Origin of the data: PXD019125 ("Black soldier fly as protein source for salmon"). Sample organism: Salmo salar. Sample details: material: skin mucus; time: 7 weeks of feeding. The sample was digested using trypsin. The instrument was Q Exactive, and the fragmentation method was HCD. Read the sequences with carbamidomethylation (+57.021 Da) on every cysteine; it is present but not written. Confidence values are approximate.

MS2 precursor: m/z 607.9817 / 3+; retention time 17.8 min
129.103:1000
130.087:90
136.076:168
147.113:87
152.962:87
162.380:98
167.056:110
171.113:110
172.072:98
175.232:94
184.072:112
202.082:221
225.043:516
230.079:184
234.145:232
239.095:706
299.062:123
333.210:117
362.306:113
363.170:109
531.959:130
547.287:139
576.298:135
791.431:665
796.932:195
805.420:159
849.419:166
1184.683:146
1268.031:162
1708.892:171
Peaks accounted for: 147.11 y1; 234.15 y2; 333.21 y3; 576.30 y5; 791.43 y7; 796.93 y14^2; 230.08 b2; 129.10 y1-18; 130.09 y1-17; 202.08 a2; 136.08 immonium Y
Ranking:
- NDPTKAYQISKDQVSK [highly likely, 90%]
Modified residues: none
Molecular formula: C78H128N22O28
Mass error: -2.0 ppm
Intensity explained: 48%
Order not fixed by the main ion series: N1-D2, P3-I9, S10-K11, D12-Q13